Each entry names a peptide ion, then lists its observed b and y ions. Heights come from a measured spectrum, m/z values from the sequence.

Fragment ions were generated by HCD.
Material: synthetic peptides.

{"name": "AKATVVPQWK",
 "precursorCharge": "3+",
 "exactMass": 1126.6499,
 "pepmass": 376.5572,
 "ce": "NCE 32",
 "peak_list": [[147.113, 313, "y1"], [200.139, 202, "b2"], [231.129, 14, "y3 2+"], [271.176, 71, "b3"], [279.655, 344, "y4 2+"], [333.192, 955, "y2"], [372.224, 129, "b4"], [429.248, 82, "y7 2+"], [461.251, 124, "y3"], [471.293, 591, "b5"], [558.303, 1000, "y4"], [570.361, 33, "b6"], [657.372, 37, "y5"], [756.440, 17, "y6"]]}

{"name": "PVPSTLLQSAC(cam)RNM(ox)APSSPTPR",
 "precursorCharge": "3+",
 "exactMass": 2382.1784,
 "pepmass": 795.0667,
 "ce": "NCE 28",
 "peak_list": [[175.119, 64, "y1"], [197.128, 939, "b2"], [272.172, 91, "y2"], [381.213, 108, "b4"], [470.272, 63, "y4"], [615.306, 78, "y11 2+"], [695.322, 119, "y12 2+"], [730.840, 114, "y13 2+"], [741.389, 372, "y7"], [774.356, 413, "y14 2+"], [786.387, 118, "b14 2+"], [812.426, 78, "y8"], [838.386, 543, "y15 2+"], [894.928, 489, "y16 2+"], [951.470, 136, "y17 2+"], [1001.993, 146, "y18 2+"], [1045.510, 184, "y19 2+"], [1094.036, 1000, "y20 2+"]]}

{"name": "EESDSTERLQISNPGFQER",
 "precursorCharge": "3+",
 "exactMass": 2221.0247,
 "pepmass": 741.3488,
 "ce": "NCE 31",
 "peak_list": [[175.119, 84, "y1"], [259.092, 175, "b2"], [304.162, 19, "y2"], [346.124, 11, "b3"], [367.185, 493, "y6 2+"], [424.206, 40, "y7 2+"], [432.220, 46, "y3"], [579.289, 85, "y4"], [588.262, 21, "b10 2+"], [636.310, 229, "y5"], [722.886, 62, "y12 2+"], [733.363, 1000, "y6"], [787.408, 85, "y13 2+"], [837.932, 160, "y14 2+"], [847.406, 229, "y7"], [881.448, 318, "y15 2+"], [934.438, 403, "y8"], [938.961, 173, "y16 2+"], [982.477, 689, "y17 2+"], [1046.998, 20, "y18 2+"], [1047.522, 175, "y9"], [1175.517, 78, "b10"], [1288.602, 15, "b11"], [1489.677, 13, "b13"]]}

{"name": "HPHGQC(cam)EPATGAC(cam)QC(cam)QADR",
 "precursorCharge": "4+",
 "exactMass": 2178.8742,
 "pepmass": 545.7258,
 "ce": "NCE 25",
 "peak_list": [[290.146, 320, "y2"], [361.183, 531, "y3"], [389.169, 197, "y6 2+"], [415.181, 455, "b12 3+"], [423.669, 291, "b7 2+"], [468.524, 219, "b13 3+"], [469.184, 276, "y7 2+"], [489.242, 792, "y4"], [507.714, 379, "b9 2+"], [558.238, 225, "b10 2+"], [586.749, 1000, "b11 2+"], [622.267, 918, "b12 2+"], [649.272, 946, "y5"], [667.782, 289, "y12 2+"], [702.283, 262, "b13 2+"], [777.331, 577, "y6"], [846.327, 271, "b15 2+"], [846.331, 271, "b7"], [937.361, 305, "y7"]]}

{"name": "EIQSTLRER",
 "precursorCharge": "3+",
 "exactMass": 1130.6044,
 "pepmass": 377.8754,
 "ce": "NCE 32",
 "peak_list": [[175.119, 1000, "y1"], [230.635, 37, "y3 2+"], [243.134, 22, "b2"], [287.177, 91, "y4 2+"], [304.162, 81, "y2"], [337.701, 121, "y5 2+"], [381.217, 573, "y6 2+"], [445.246, 450, "y7 2+"], [458.225, 42, "b4"], [460.263, 56, "y3"]]}

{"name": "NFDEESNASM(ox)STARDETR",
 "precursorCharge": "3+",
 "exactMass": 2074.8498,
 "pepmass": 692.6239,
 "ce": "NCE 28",
 "peak_list": [[175.119, 7, "y1"], [262.119, 226, "b2"], [276.167, 62, "y2"], [374.191, 2, "y6 2+"], [377.146, 77, "b3"], [405.209, 24, "y3"], [424.715, 2, "y7 2+"], [468.231, 12, "y8 2+"], [506.188, 35, "b4"], [520.236, 2, "y4"], [541.748, 15, "y9 2+"], [585.264, 89, "y10 2+"], [620.783, 82, "y11 2+"], [635.231, 19, "b5"], [677.804, 116, "y12 2+"], [721.320, 359, "y13 2+"], [785.842, 285, "y14 2+"], [836.331, 2, "b15 2+"], [850.363, 324, "y15 2+"], [907.877, 1000, "y16 2+"], [981.411, 27, "y17 2+"]]}

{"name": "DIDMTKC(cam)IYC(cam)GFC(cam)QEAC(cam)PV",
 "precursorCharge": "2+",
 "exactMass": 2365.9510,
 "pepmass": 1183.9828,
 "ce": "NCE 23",
 "peak_list": [[215.139, 1000, "y2"], [375.170, 497, "y3"], [575.249, 52, "y5"], [576.233, 68, "b5"], [863.339, 74, "y7"], [864.359, 69, "b7"], [946.894, 54, "y15 2+"], [961.383, 213, "b15 2+"], [977.443, 363, "b8"], [996.902, 178, "b16 2+"], [1076.917, 345, "b17 2+"], [1140.506, 204, "b9"], [1227.459, 136, "y10"], [1300.537, 80, "b10"], [1390.522, 95, "y11"]]}

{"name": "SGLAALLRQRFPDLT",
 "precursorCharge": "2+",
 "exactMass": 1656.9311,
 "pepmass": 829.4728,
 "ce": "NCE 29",
 "peak_list": [[120.066, 21, "y1"], [233.150, 18, "y2"], [258.145, 51, "b3"], [329.182, 57, "b4"], [400.219, 54, "b5"], [445.229, 33, "y4"], [513.303, 38, "b6"], [533.828, 62, "b10 2+"], [592.298, 26, "y5"], [607.362, 60, "b11 2+"], [713.402, 1000, "b13 2+"], [769.944, 50, "b14 2+"], [782.488, 15, "b8"], [876.457, 32, "y7"]]}

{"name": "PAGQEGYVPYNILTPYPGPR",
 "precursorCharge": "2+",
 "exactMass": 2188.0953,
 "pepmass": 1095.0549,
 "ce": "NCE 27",
 "peak_list": [[169.097, 52, "b2"], [175.119, 102, "y1"], [226.119, 60, "b3"], [354.177, 97, "b4"], [426.246, 127, "y4"], [483.220, 163, "b5"], [686.362, 266, "y6"], [703.305, 203, "b7"], [787.410, 97, "y7"], [802.373, 405, "b8"], [899.426, 64, "b9"], [900.494, 103, "y8"], [1387.737, 1000, "y12"], [1486.805, 163, "y13"]]}

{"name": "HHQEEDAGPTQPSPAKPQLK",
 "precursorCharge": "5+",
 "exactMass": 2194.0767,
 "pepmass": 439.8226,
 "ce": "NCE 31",
 "peak_list": [[138.066, 9, "b2 2+"], [147.113, 182, "y1"], [202.095, 49, "b3 2+"], [243.158, 56, "y4 2+"], [260.197, 91, "y2"], [261.169, 27, "y7 3+"], [266.617, 100, "b4 2+"], [275.125, 341, "b2"], [322.531, 118, "y9 3+"], [331.138, 146, "b5 2+"], [342.724, 18, "y6 2+"], [368.156, 141, "b10 3+"], [388.255, 18, "y3"], [388.652, 707, "b6 2+"], [391.250, 1000, "y7 2+"], [403.184, 69, "b3"], [424.170, 480, "b7 2+"], [434.766, 262, "y8 2+"], [452.681, 881, "b8 2+"], [483.293, 325, "y9 2+"], [485.308, 692, "y4"], [501.207, 48, "b9 2+"], [532.226, 108, "b4"], [551.731, 54, "b10 2+"], [613.403, 171, "y5"], [661.269, 75, "b5"], [684.440, 191, "y6"], [776.296, 217, "b6"], [781.493, 494, "y7"], [847.333, 149, "b7"], [868.525, 99, "y8"], [904.354, 345, "b8"], [965.578, 37, "y9"]]}

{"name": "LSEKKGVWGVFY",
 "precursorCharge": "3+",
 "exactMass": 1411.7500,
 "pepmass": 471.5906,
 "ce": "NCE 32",
 "peak_list": [[182.081, 1000, "y1"], [201.123, 122, "b2"], [329.150, 201, "y2"], [330.166, 23, "b3"], [464.766, 38, "b8 2+"], [493.277, 102, "b9 2+"], [542.811, 155, "b10 2+"], [586.356, 27, "b5"], [616.345, 46, "b11 2+"], [643.377, 23, "b6"], [742.446, 113, "b7"], [928.525, 52, "b8"], [985.547, 85, "b9"], [1084.615, 71, "b10"]]}